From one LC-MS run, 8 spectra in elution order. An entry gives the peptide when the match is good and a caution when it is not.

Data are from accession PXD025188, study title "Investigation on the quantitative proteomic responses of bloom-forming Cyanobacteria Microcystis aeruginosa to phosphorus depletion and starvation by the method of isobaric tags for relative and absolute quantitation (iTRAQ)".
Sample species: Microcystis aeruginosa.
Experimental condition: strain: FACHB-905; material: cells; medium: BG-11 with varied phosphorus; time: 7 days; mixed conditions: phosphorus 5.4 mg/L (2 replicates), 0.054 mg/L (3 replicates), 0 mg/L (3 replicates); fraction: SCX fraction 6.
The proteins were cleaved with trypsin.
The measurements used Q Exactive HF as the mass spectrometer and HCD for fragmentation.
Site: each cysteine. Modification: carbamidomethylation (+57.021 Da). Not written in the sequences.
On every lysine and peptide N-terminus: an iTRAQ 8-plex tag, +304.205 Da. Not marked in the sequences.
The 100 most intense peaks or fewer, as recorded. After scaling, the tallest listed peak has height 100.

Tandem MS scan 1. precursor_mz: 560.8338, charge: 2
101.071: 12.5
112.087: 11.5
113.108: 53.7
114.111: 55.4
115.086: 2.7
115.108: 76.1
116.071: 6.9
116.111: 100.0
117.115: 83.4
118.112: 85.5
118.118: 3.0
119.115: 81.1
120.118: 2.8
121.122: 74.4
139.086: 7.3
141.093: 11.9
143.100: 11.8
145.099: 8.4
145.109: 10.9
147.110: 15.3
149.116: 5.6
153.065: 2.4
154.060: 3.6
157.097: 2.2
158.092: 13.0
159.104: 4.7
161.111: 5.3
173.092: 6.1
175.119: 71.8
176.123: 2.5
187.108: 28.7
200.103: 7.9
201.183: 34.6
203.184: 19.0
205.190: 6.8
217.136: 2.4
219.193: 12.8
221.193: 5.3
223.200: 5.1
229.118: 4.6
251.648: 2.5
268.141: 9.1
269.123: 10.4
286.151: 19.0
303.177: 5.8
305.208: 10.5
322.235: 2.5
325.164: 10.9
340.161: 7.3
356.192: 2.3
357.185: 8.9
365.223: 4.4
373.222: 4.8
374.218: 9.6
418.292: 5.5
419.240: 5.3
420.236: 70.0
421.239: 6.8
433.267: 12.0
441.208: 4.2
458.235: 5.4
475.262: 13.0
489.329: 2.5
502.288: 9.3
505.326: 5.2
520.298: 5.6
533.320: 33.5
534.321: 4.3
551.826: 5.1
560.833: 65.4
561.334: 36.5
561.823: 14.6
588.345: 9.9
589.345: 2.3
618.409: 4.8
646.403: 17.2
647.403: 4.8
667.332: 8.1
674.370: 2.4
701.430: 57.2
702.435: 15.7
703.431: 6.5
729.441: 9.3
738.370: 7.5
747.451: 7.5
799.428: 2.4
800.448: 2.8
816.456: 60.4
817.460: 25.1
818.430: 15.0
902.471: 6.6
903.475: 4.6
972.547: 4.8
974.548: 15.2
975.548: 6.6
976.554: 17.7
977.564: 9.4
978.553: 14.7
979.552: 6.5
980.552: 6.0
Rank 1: DLITAQR 0.90
Ions assigned:
| m/z | ion |
|---|---|
| 175.119 | y1 +R |
| 303.177 | y2 +Q |
| 374.218 | y3 +A |
| 475.262 | y4 +T |
| 588.345 | y5 +I |
| 701.430 | y6 +L |
| 420.236 | b1 +D |
| 533.320 | b2 +L |
| 646.403 | b3 +I |
| 747.451 | b4 +T |
| 158.092 | y1-NH3 |
| 286.151 | y2-NH3 |
| 357.185 | y3-NH3 |
| 458.235 | y4-NH3 |
| 729.441 | b4-H2O |
| 505.326 | a2 |
| 618.409 | a3 |
| 551.826 | precursor-H2O^2+ |
| 560.833 | precursor^2+ |
| 101.071 | imm(Q) |
| 112.087 | imm(R-NH3) |
| 113.108 | tag reporter |
| 114.111 | tag reporter |
| 115.108 | tag reporter |
| 116.111 | tag reporter |
| 117.115 | tag reporter |
| 118.112 | tag reporter |
| 118.118 | tag reporter |
| 119.115 | tag reporter |
| 120.118 | tag reporter |
| 121.122 | tag reporter |
| 176.123 | y1 M+1 |
| 421.239 | b1 M+1 |
| 534.321 | b2 M+1 |
| 561.334 | precursor^2+ M+1 |
| 589.345 | y5 M+1 |
| 647.403 | b3 M+1 |
| 702.435 | y6 M+1 |

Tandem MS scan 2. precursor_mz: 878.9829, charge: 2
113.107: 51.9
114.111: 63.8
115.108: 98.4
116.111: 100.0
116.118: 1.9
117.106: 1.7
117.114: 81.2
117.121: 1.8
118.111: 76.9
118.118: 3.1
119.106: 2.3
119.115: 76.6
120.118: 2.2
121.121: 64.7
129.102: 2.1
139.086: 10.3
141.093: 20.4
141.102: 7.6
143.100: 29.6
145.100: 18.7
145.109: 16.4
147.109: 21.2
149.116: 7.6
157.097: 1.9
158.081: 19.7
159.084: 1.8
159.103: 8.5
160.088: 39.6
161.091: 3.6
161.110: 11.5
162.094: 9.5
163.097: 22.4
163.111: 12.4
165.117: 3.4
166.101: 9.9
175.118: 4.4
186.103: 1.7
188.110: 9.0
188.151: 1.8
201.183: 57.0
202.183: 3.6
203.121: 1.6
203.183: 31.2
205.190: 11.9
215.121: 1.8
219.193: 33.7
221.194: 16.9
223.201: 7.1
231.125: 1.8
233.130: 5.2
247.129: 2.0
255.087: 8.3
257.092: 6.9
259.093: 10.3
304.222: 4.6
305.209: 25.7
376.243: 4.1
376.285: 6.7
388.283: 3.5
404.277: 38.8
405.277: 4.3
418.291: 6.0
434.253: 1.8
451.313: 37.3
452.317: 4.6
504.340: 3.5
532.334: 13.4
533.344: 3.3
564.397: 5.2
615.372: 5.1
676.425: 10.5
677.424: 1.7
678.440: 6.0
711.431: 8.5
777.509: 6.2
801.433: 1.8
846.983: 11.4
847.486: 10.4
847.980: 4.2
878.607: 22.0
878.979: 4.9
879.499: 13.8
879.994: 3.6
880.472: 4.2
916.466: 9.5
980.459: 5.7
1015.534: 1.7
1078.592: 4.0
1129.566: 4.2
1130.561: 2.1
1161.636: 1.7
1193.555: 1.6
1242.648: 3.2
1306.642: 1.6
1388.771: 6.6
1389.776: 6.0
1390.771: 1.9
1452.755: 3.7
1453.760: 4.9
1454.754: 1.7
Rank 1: VQM[+15.9949]GEDVNLK 0.70; alternatively none of these 0.30
Ions assigned:
| m/z | ion |
|---|---|
| 451.313 | y1 +K |
| 564.397 | y2 +L |
| 678.440 | y3 +N |
| 777.509 | y4 +V |
| 1078.592 | y7 +GED |
| 404.277 | b1 +V |
| 532.334 | b2 +Q |
| 980.459 | b6 |
| 1193.555 | b8 +VN |
| 1306.642 | b9 +L |
| 1161.636 | y8-CH4SO |
| 615.372 | b3-CH4SO |
| 801.433 | b5-CH4SO |
| 1129.566 | b8-CH4SO |
| 1242.648 | b9-CH4SO |
| 376.285 | a1 |
| 504.340 | a2 |
| 846.983 | precursor-CH4SO^2+ |
| 878.979 | precursor^2+ |
| 305.209 | cleaved tag |
| 113.107 | tag reporter |
| 114.111 | tag reporter |
| 115.108 | tag reporter |
| 116.111 | tag reporter |
| 116.118 | tag reporter |
| 117.106 | tag reporter |
| 117.114 | tag reporter |
| 117.121 | tag reporter |
| 118.111 | tag reporter |
| 118.118 | tag reporter |
| 119.106 | tag reporter |
| 119.115 | tag reporter |
| 120.118 | tag reporter |
| 121.121 | tag reporter |
| 405.277 | b1 M+1 |
| 452.317 | y1 M+1 |
| 847.486 | precursor-CH4SO^2+ M+1 |
| 1130.561 | b8-CH4SO M+1 |

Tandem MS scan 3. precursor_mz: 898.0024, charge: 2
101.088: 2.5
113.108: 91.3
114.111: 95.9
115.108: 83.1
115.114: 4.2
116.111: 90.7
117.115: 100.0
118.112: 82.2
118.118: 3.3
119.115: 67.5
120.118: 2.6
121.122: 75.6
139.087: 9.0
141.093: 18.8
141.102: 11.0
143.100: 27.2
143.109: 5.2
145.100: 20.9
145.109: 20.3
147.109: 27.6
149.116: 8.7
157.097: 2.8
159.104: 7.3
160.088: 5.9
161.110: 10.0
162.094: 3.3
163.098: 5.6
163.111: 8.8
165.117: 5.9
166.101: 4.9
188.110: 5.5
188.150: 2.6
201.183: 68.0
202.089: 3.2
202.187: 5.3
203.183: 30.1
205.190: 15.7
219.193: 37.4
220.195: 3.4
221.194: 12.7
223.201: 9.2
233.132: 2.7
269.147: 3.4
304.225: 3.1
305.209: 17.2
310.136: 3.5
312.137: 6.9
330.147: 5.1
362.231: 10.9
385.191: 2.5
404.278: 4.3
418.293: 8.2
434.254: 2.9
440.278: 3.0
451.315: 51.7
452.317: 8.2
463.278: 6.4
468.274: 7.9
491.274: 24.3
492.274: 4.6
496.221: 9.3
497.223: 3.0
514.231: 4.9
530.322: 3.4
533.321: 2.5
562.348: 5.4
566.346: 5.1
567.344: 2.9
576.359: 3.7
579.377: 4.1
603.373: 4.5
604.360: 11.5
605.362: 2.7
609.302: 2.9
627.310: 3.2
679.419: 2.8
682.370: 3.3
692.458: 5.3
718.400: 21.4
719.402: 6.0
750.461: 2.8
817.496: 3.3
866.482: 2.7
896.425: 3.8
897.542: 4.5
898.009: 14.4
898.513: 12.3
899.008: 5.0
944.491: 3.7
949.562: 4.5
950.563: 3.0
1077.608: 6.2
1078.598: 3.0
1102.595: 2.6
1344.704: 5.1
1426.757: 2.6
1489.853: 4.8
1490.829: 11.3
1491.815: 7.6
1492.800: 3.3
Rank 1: GEINPETALDK 0.98
Ions assigned:
| m/z | ion |
|---|---|
| 451.315 | y1 +K |
| 566.346 | y2 +D |
| 679.419 | y3 +L |
| 750.461 | y4 +A |
| 1077.608 | y7 +PET |
| 362.231 | b1 +G |
| 491.274 | b2 +E |
| 604.360 | b3 +I |
| 718.400 | b4 +N |
| 944.491 | b6 +PE |
| 1344.704 | b10 |
| 463.278 | a2 |
| 576.359 | a3 |
| 305.209 | cleaved tag |
| 113.108 | tag reporter |
| 114.111 | tag reporter |
| 115.108 | tag reporter |
| 115.114 | tag reporter |
| 116.111 | tag reporter |
| 117.115 | tag reporter |
| 118.112 | tag reporter |
| 118.118 | tag reporter |
| 119.115 | tag reporter |
| 120.118 | tag reporter |
| 121.122 | tag reporter |
| 452.317 | y1 M+1 |
| 492.274 | b2 M+1 |
| 605.362 | b3 M+1 |
| 719.402 | b4 M+1 |

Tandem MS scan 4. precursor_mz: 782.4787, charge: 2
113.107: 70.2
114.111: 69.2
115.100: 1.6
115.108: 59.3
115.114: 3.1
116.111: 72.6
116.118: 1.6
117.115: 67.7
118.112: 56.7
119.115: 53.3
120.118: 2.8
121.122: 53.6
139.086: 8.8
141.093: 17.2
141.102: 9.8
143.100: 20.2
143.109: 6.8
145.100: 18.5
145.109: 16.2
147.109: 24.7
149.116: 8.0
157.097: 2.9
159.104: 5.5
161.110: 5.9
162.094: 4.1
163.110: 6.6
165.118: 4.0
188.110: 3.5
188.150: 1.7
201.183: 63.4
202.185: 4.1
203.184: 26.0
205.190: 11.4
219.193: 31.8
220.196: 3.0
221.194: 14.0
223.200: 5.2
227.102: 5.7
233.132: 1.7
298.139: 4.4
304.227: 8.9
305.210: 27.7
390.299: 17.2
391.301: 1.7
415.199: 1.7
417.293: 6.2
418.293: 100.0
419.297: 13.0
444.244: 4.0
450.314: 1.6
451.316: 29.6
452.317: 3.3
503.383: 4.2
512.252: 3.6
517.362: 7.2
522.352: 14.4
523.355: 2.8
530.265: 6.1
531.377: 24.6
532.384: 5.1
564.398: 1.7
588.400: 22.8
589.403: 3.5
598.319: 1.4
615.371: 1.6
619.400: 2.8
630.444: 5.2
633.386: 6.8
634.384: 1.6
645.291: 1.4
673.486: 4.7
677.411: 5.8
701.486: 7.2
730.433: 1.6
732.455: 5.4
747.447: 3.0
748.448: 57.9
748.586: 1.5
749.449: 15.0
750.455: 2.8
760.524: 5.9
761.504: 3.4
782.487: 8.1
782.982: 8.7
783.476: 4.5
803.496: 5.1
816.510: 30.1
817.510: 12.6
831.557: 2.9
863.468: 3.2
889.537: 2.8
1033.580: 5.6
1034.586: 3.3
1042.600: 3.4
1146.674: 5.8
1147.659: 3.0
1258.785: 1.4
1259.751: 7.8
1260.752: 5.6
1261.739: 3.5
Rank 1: LLGEVEPAK 0.85; alternatively none of these 0.15
Ions assigned:
| m/z | ion |
|---|---|
| 451.316 | y1 +K |
| 522.352 | y2 +A |
| 619.400 | y3 +P |
| 748.448 | y4 +E |
| 1033.580 | y7 +GEV |
| 1146.674 | y8 +L |
| 418.293 | b1 +L |
| 531.377 | b2 +L |
| 588.400 | b3 +G |
| 816.510 | b5 +EV |
| 1042.600 | b7 +EP |
| 730.433 | y4-H2O |
| 390.299 | a1 |
| 503.383 | a2 |
| 298.139 | EPA internal |
| 305.210 | cleaved tag |
| 113.107 | tag reporter |
| 114.111 | tag reporter |
| 115.108 | tag reporter |
| 115.114 | tag reporter |
| 116.111 | tag reporter |
| 116.118 | tag reporter |
| 117.115 | tag reporter |
| 118.112 | tag reporter |
| 119.115 | tag reporter |
| 120.118 | tag reporter |
| 121.122 | tag reporter |
| 391.301 | a1 M+1 |
| 419.297 | b1 M+1 |
| 452.317 | y1 M+1 |
| 523.355 | y2 M+1 |
| 532.384 | b2 M+1 |
| 589.403 | b3 M+1 |
| 749.449 | y4 M+1 |
| 750.455 | y4 M+2 |
| 817.510 | b5 M+1 |
| 1034.586 | y7 M+1 |

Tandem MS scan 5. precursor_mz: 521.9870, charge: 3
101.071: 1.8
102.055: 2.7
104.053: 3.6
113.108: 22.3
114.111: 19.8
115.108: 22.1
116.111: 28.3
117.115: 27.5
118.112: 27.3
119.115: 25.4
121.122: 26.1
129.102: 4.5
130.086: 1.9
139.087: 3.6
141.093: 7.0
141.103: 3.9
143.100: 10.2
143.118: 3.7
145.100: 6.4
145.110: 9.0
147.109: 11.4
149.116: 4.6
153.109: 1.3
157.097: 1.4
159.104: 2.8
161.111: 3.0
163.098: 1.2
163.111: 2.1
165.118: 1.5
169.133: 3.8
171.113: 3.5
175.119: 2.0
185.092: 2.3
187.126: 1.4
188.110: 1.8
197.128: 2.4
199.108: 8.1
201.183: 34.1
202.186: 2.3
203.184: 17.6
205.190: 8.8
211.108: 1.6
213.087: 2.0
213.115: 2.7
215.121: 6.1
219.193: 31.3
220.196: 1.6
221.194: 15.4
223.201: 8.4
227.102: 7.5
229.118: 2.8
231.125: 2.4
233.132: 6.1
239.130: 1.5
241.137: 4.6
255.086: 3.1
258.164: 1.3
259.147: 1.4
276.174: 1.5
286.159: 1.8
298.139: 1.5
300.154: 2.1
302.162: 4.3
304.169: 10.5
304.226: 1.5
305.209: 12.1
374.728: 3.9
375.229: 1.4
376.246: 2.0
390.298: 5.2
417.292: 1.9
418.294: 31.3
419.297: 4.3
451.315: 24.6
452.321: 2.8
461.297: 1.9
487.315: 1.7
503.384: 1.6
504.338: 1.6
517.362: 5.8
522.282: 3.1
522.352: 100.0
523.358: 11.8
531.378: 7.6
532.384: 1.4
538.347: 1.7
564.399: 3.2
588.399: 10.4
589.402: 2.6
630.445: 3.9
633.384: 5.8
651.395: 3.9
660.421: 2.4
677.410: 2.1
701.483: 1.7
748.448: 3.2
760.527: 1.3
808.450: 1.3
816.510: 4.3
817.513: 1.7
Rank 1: LLGEVEPAK 0.15; alternatively LLGEVPEAK 0.10; alternatively none of these 0.75
Ions assigned (first sequence):
| m/z | ion |
|---|---|
| 451.315 | y1 +K |
| 748.448 | y4 +EPA |
| 374.728 | y4^2+ |
| 418.294 | b1 +L |
| 531.378 | b2 +L |
| 588.399 | b3 +G |
| 816.510 | b5 +EV |
| 390.298 | a1 |
| 503.384 | a2 |
| 102.055 | imm(E) |
| 305.209 | cleaved tag |
| 113.108 | tag reporter |
| 114.111 | tag reporter |
| 115.108 | tag reporter |
| 116.111 | tag reporter |
| 117.115 | tag reporter |
| 118.112 | tag reporter |
| 119.115 | tag reporter |
| 121.122 | tag reporter |
| 375.229 | y4^2+ M+1 |
| 419.297 | b1 M+1 |
| 452.321 | y1 M+1 |
| 532.384 | b2 M+1 |
| 589.402 | b3 M+1 |
| 817.513 | b5 M+1 |

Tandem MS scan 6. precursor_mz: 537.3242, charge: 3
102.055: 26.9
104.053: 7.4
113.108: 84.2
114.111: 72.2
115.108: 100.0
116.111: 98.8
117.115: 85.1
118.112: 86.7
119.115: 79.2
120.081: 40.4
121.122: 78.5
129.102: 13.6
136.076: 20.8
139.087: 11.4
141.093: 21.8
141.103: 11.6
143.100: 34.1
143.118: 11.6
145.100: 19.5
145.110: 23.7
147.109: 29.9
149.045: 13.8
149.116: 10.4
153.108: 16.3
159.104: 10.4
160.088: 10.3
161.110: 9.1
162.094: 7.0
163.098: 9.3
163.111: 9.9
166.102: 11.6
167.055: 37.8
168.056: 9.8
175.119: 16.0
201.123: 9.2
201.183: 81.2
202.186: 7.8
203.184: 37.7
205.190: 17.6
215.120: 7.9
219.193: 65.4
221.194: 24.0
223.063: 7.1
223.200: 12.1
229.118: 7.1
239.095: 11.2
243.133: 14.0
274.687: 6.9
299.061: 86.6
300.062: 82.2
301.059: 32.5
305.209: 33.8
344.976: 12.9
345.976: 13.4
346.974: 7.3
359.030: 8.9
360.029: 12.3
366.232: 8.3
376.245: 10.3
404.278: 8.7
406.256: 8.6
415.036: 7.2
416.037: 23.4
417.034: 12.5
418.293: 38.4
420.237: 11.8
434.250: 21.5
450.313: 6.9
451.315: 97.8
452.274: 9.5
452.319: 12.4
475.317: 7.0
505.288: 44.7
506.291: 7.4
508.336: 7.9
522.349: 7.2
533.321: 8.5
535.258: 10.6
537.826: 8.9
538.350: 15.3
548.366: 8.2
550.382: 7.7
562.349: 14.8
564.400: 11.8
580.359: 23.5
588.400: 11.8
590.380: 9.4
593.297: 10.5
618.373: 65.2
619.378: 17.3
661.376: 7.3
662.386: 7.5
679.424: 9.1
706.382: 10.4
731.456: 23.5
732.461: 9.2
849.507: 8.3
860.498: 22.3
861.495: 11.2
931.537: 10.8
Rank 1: EALLEAVEK 0.98
Ions assigned:
| m/z | ion |
|---|---|
| 451.315 | y1 +K |
| 580.359 | y2 +E |
| 679.424 | y3 +V |
| 434.250 | b1 +E |
| 505.288 | b2 +A |
| 618.373 | b3 +L |
| 731.456 | b4 +L |
| 860.498 | b5 +E |
| 931.537 | b6 +A |
| 562.349 | y2-H2O |
| 406.256 | a1 |
| 590.380 | a3 |
| 102.055 | imm(E) |
| 305.209 | cleaved tag |
| 113.108 | tag reporter |
| 114.111 | tag reporter |
| 115.108 | tag reporter |
| 116.111 | tag reporter |
| 117.115 | tag reporter |
| 118.112 | tag reporter |
| 119.115 | tag reporter |
| 121.122 | tag reporter |
| 452.319 | y1 M+1 |
| 506.291 | b2 M+1 |
| 619.378 | b3 M+1 |
| 732.461 | b4 M+1 |
| 861.495 | b5 M+1 |

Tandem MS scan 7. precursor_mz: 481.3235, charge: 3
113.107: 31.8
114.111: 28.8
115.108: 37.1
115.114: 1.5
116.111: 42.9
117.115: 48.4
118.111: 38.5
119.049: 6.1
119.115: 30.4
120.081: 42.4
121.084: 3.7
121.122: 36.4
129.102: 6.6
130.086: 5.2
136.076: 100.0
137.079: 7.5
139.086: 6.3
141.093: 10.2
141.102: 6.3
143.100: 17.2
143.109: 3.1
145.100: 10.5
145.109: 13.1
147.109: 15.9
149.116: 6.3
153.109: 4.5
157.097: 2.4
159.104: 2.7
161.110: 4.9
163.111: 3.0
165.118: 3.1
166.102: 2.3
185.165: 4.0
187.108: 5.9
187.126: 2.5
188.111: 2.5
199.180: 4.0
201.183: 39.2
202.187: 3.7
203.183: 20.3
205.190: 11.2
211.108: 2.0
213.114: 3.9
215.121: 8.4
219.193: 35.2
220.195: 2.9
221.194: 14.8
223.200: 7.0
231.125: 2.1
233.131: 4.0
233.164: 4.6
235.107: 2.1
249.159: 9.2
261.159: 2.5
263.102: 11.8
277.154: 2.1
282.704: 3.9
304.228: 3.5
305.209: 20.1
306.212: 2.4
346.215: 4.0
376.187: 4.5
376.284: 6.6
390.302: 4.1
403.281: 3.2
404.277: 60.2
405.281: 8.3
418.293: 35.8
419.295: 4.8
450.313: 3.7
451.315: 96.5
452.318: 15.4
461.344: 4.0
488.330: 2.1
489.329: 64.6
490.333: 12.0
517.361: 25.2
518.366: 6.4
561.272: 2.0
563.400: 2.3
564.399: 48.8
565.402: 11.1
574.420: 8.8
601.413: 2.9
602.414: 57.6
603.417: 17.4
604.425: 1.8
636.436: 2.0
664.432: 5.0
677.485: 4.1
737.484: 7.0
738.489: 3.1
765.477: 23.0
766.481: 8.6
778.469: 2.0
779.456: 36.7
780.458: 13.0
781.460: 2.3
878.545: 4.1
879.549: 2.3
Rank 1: LALYILK 0.70; alternatively none of these 0.30
Ions assigned:
| m/z | ion |
|---|---|
| 451.315 | y1 +K |
| 564.399 | y2 +L |
| 282.704 | y2^2+ |
| 677.485 | y3 +I |
| 418.293 | b1 +L |
| 489.329 | b2 +A |
| 602.414 | b3 +L |
| 765.477 | b4 +Y |
| 390.302 | a1 |
| 574.420 | a3 |
| 737.484 | a4 |
| 249.159 | LY-CO internal |
| 277.154 | LY internal |
| 136.076 | imm(Y) |
| 305.209 | cleaved tag |
| 113.107 | tag reporter |
| 114.111 | tag reporter |
| 115.108 | tag reporter |
| 115.114 | tag reporter |
| 116.111 | tag reporter |
| 117.115 | tag reporter |
| 118.111 | tag reporter |
| 119.115 | tag reporter |
| 121.122 | tag reporter |
| 137.079 | imm(Y) M+1 |
| 306.212 | cleaved tag M+1 |
| 419.295 | b1 M+1 |
| 452.318 | y1 M+1 |
| 490.333 | b2 M+1 |
| 565.402 | y2 M+1 |
| 603.417 | b3 M+1 |
| 604.425 | b3 M+2 |
| 738.489 | a4 M+1 |
| 766.481 | b4 M+1 |

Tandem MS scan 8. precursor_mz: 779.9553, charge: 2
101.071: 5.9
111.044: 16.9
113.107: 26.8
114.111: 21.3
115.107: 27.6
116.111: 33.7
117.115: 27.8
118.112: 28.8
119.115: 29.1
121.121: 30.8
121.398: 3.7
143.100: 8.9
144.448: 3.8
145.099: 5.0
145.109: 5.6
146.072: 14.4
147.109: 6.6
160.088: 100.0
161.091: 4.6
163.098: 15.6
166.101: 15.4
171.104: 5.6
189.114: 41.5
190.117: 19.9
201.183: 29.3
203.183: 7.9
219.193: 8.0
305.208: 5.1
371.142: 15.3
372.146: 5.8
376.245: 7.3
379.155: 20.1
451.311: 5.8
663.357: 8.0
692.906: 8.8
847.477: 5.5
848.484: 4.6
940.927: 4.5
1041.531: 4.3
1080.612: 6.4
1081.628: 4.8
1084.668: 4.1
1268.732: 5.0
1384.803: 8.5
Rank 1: unidentified